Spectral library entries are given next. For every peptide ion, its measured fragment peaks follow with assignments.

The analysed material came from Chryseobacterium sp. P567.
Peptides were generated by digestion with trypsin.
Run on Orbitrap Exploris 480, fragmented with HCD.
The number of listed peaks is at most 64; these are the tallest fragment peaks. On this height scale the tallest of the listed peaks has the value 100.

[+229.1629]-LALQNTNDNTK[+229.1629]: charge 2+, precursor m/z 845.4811
110.071,7
175.119,5
175.157,3
176.160,7
188.160,5
202.077,91
225.164,4
230.170,100 tag ion
315.259,18 a1
343.254,37 b1
344.213,4
376.276,29 y1
386.297,4 a2
414.291,47 b2
477.324,16 y2
487.271,5
489.360,5
499.380,6 a3
527.375,27 b3
544.360,4
544.406,3
591.366,41 y3
606.359,3
627.439,6 a4
650.335,4
655.434,23 b4
706.394,7 y4
749.397,3
769.477,14 b5
813.457,3
813.944,3
820.435,8 y5
823.464,7
826.452,8
836.477,13 precursor-H2O++
836.967,42 precursor-NH3++
864.428,10
870.525,7 b6
921.479,11 y6
941.472,5
982.438,4
984.570,3 b7
1018.502,8 y7-NH3
1035.527,28 y7
1099.590,21 b8
1145.572,4 y8-H2O
1146.556,12 y8-NH3
1163.585,13 y8
1200.514,4
1201.510,5
1213.642,5 b9
1276.667,15 y9
1332.684,4
1347.705,21 y10
1389.674,4
1443.790,4
1460.781,8
1498.786,5
1513.816,4
1514.805,10
1515.797,14
1531.831,22
1532.830,49
1533.810,14
Confidence: 99%

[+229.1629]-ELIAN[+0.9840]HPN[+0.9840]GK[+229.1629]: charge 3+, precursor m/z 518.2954
110.071,100 imm H
116.071,2
120.081,4
136.076,6
156.077,13
158.093,3
175.119,5
185.093,4 int PN[+0.9840]-CO
195.087,7
202.078,48
207.088,3
208.072,2
213.088,5 int PN[+0.9840]
225.098,9 int N[+0.9840]H-CO
230.170,26 tag ion
235.119,2 int HP
237.135,3
253.093,3 int N[+0.9840]H
278.126,2
287.125,2
288.203,2
294.157,3
323.192,28 y4++
324.131,3 int AN[+0.9840]H
331.220,2 a1
359.213,14 b1
369.189,2
373.713,2
376.276,14 y1
382.717,2
386.263,2
391.723,3 y5++
409.184,2
431.753,17
433.297,57 y2
440.759,9
444.304,4 a2
447.249,3
454.756,16 b6++
472.297,24 b2
473.332,3
488.253,2
512.296,4 precursor-H2O+++
530.313,3 y3-H2O
548.324,48 y3
551.791,2 b8-H2O++
557.387,3 a3
585.381,27 b3
622.310,2
627.365,3 y4-H2O
644.377,2
645.308,3
645.377,70 y4
656.418,20 b4
673.448,4
674.434,3
698.886,2
725.439,8
749.370,2
771.444,67 b5
880.513,5 a6
890.499,6 b6-H2O
908.506,11 b6
1164.747,3
Confidence: 99%